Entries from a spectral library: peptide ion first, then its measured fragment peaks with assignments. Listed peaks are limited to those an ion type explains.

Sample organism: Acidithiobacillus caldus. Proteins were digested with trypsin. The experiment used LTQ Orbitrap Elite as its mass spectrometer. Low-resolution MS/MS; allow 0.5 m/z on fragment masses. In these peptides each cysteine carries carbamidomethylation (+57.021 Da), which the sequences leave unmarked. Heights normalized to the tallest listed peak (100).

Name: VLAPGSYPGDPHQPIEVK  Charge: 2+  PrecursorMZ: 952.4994
585.4 37 y5
586.3 7 y5 13C
670.4 10 b7-18
688.4 20 b7
696.4 10 y6-17
713.4 8 y6
801.9 7 y15-18^2
810.9 100 y15^2
846.4 23 y16^2
879.6 6 b17^2
929.5 19 y8-18
957.4 3 b10
1191.6 3 b12
1216.6 57 y11
1217.6 41 y11 13C
1319.7 27 b13
1320.7 12 b13 13C
1379.7 4 y12
1380.7 3 y12 13C
1529.7 3 b15
1620.7 5 y15
1621.7 3 y15 13C
Conf.: high